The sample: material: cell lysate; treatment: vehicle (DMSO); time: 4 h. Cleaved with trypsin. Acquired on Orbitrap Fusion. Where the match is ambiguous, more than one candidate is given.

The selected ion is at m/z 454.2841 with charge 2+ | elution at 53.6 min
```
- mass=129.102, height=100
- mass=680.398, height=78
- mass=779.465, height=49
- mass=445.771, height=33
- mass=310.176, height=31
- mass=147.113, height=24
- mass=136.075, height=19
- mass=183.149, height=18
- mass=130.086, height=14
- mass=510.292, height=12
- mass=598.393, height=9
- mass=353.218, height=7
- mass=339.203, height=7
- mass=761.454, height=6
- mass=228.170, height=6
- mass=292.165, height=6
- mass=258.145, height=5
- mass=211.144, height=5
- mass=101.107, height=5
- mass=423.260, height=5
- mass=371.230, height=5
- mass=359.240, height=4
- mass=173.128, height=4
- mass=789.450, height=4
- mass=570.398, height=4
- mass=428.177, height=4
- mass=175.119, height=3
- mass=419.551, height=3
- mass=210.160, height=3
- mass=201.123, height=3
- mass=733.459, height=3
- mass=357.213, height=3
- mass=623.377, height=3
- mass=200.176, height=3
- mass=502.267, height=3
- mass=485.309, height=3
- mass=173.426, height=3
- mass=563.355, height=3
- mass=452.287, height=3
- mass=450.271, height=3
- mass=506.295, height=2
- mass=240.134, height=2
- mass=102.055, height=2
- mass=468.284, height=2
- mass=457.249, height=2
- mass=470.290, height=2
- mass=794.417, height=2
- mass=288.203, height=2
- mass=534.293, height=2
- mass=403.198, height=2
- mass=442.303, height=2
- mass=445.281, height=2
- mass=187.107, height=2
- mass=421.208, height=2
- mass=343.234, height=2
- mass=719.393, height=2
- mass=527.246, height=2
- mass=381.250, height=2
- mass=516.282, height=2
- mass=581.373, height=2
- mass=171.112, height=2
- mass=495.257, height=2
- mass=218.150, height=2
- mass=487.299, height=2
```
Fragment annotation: a1 = 101.107, y1-H2O = 129.102, y1-NH3 = 130.086, imm. Y = 136.075, y1 = 147.113, int(GI) = 171.112, int(IS-CO) = 173.128, a2 = 200.176, int(IS) = 201.123, b2-H2O = 210.160, b2-NH3 = 211.144, b2 = 228.170, int(GIS-H2O) = 240.134, int(GIS) = 258.145, y2-H2O = 292.165, y2 = 310.176, int(VGIS) = 357.213, int(GISI) = 371.230, b4-NH3 = 381.250, y3 = 423.260, prec-H2O++ = 445.281, prec-NH3++ = 445.771, b5-NH3 = 468.284, b5 = 485.309, y4 = 510.292, a6 = 570.398, b6 = 598.393, y5 = 623.377, y6 = 680.398, a7 = 733.459, b7 = 761.454, y7 = 779.465
What it could be:
  KVGISIYK	very strong, 99%
Modifications: none; Elemental formula: C43H74N10O11; Calculated monoisotopic mass: 906.5539 Da; Error: -0.2 ppm